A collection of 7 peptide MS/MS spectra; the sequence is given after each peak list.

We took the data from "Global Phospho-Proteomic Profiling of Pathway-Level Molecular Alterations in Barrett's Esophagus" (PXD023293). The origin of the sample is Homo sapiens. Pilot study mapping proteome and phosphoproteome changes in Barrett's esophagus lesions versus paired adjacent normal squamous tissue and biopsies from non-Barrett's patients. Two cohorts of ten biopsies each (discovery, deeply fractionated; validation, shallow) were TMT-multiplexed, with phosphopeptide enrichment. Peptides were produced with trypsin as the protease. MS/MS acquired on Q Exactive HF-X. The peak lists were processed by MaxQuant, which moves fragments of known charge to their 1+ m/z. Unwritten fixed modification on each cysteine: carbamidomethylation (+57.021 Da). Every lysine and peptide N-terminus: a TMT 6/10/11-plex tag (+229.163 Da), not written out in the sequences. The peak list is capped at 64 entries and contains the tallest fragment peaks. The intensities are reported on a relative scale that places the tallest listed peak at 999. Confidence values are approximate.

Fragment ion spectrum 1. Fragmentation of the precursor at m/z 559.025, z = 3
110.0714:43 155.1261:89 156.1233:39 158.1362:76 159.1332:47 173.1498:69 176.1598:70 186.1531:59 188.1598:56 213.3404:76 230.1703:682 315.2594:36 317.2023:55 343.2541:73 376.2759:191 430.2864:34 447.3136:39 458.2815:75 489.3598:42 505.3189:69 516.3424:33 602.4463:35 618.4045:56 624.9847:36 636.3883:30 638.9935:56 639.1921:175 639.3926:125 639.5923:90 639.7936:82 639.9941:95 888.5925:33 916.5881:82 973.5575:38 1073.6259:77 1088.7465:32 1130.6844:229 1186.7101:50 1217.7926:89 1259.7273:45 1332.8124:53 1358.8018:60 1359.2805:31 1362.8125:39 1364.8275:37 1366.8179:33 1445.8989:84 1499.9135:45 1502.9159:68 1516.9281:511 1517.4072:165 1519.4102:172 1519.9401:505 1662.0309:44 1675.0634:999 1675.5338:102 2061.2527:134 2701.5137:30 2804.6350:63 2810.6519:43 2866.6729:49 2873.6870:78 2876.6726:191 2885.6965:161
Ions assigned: cleaved tag (230.17) | a1+ (315.26) | b1+ (343.25) | y1+ (376.28) | a2+ (430.29) | b2+ (458.28) | y2+ (489.36) | y3+ (602.45) | b5+ (1073.63) | y5+ (1088.75) | b6+ (1186.71) | y6+ (1217.79) | y7+ (1332.81) | prec+ (1675.06)
Peptide candidates:
  LDEKELLK, 90%
Protein: Rab3 GTPase-activating protein non-catalytic subunit (RAB3GAP2, Q9H2M9); Residues: 674-681

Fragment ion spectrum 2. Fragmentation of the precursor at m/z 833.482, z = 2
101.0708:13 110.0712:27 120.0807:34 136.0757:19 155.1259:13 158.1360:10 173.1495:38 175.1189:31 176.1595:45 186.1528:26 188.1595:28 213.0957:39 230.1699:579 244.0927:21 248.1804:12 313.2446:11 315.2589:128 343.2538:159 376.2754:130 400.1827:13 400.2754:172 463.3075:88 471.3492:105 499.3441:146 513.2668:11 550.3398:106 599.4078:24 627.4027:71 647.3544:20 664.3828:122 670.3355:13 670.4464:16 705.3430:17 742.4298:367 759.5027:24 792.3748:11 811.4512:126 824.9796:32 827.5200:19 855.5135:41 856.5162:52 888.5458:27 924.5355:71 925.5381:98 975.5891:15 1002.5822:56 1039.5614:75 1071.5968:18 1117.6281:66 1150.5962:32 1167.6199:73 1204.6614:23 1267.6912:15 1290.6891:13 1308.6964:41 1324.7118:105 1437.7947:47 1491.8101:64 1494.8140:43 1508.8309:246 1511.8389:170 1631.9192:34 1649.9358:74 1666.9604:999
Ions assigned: immonium Q (101.07) | immonium F (120.08) | cleaved tag (230.17) | int QD (244.09) | a1+ (315.26) | b1+ (343.25) | y1+ (376.28) | int GVQD (400.18) | b2+ (400.28) | y2+ (463.31) | a3+ (471.35) | b3+ (499.34) | y3+ (550.34) | a4+ (599.41) | b4+ (627.40) | y4-NH3+ (647.35) | y4+ (664.38) | b5+ (742.43) | y5+ (811.45) | a6+ (827.52) | b6+ (855.51) | y6+ (924.54) | b7+ (1002.58) | y7+ (1039.56) | y8-NH3+ (1150.60) | y8+ (1167.62) | b10+ (1290.69)
Peptide candidates:
  LGVQDLFNSSK, 99%
Protein: Leukocyte elastase inhibitor (SERPINB1, P30740); Residues: 291-301

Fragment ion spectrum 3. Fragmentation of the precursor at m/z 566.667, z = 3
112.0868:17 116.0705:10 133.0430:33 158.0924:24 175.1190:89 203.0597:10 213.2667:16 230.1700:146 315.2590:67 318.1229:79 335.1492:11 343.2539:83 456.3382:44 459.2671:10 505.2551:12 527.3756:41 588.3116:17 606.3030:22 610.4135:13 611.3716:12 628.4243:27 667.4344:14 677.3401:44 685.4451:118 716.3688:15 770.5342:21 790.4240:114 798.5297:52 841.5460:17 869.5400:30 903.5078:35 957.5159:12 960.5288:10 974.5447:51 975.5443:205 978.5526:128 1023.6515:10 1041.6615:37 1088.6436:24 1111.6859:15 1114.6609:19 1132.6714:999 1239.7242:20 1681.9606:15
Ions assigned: immonium R-NH3 (112.09) | y1-NH3+ (158.09) | y1+ (175.12) | cleaved tag (230.17) | y4+ (459.27) | y5+ (588.31) | b3-NH3+ (611.37) | y6+ (716.37) | a5+ (841.55) | b5+ (869.54) | y8+ (957.52) | b8+ (1239.72)
Peptide candidates:
  RLELQLQEVQGR, 90%
Protein: Myosin-14 (MYH14, Q7Z406); Residues: 1273-1284

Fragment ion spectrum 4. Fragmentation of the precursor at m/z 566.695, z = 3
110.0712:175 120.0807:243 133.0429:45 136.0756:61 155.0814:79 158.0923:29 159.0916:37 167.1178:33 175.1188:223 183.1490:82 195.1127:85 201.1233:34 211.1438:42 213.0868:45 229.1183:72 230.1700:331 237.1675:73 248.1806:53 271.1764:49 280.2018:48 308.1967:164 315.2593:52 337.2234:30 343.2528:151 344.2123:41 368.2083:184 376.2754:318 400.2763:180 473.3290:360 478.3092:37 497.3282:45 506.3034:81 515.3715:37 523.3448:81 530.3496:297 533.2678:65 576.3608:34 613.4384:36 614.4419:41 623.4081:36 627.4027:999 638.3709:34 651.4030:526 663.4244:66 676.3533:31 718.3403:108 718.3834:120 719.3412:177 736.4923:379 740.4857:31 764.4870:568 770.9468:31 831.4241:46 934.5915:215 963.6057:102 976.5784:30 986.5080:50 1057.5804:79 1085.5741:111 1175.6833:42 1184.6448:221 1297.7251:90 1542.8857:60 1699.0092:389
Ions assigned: int GP (155.08) | int PP-CO (167.12) | int LP-CO (183.15) | int PP (195.11) | int LP (211.14) | cleaved tag (230.17) | y2++ (237.17) | int LPP (308.20) | a1+ (315.26) | b1+ (343.25) | y1+ (376.28) | b2+ (400.28) | y2+ (473.33) | b3+ (497.33) | y3+ (530.35) | a5+ (623.41) | y4+ (627.40) | b5+ (651.40) | a6+ (736.49) | y5+ (740.49) | b6+ (764.49) | y7+ (934.59)
Peptide candidates:
  LGPPGLPPLPGPK, 99%
Protein: Isoform 5 of Splicing factor 1 (SF1, Q15637-5); Residues: 13-25

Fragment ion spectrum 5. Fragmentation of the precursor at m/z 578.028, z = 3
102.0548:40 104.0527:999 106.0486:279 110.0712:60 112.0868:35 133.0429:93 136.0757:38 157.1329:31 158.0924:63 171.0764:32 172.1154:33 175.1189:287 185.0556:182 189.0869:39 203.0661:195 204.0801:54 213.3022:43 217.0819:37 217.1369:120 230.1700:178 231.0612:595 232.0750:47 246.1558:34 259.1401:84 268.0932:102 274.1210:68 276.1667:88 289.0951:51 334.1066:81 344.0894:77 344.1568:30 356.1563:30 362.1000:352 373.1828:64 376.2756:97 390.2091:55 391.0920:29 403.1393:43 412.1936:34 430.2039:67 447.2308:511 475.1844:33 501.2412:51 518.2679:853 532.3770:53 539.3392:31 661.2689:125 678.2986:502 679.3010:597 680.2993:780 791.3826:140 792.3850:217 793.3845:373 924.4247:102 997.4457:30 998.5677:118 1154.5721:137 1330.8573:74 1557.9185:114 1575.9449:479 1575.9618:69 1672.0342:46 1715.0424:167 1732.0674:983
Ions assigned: immonium E (102.05) | immonium R-NH3 (112.09) | y1-NH3+ (158.09) | y1+ (175.12) | cleaved tag (230.17) | y2+ (532.38) | y7+ (1330.86) | prec+ (1732.07)
Peptide candidates:
  GDKAQIEKR, 90%
Protein: 60 kDa heat shock protein, mitochondrial (HSPD1, P10809); Residues: 362-370

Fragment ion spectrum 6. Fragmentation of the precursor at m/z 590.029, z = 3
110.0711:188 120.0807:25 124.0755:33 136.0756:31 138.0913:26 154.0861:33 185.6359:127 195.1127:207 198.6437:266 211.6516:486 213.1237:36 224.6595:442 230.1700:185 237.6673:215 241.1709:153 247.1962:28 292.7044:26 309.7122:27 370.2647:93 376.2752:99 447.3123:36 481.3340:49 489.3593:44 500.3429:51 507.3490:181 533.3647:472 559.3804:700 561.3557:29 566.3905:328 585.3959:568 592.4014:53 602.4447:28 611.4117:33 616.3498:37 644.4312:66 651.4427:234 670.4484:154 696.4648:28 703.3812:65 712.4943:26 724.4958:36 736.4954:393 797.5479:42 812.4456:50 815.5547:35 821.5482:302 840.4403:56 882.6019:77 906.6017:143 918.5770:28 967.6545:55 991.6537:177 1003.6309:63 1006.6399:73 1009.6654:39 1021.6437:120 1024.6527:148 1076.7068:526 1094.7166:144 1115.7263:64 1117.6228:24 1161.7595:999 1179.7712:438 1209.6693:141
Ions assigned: immonium H (110.07) | cleaved tag (230.17) | y1+ (376.28) | y2+ (489.36) | y3+ (602.44) | b4+ (616.35) | b5+ (703.38) | a6+ (812.45) | y6+ (815.55) | b6+ (840.44)
Peptide candidates:
  VTGESHIGGVLLK, 90%
Protein: Fermitin family homolog 3 (FERMT3, Q86UX7); Residues: 36-48

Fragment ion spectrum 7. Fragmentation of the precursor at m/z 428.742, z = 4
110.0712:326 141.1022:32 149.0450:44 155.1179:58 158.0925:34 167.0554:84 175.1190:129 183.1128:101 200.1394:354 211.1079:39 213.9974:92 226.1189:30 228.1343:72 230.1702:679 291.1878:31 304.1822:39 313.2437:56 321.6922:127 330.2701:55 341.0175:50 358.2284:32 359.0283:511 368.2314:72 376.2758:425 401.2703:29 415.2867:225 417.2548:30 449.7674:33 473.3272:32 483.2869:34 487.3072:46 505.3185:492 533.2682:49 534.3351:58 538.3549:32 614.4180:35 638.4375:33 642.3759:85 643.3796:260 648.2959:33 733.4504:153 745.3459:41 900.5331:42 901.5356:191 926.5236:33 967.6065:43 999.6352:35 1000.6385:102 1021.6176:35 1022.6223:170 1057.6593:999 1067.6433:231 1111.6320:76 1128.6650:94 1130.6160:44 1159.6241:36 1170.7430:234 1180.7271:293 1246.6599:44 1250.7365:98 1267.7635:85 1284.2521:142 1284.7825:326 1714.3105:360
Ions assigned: immonium H (110.07) | y1-NH3+ (158.09) | y1+ (175.12) | cleaved tag (230.17) | y4+ (533.27) | y5+ (648.30) | y6+ (745.35) | b5+ (967.61) | y8+ (1159.62) | y9+ (1246.66)
Peptide candidates:
  HVSGKPDTQER, 90%
Protein: GON-4-like protein (GON4L, Q3T8J9); Residues: 2066-2076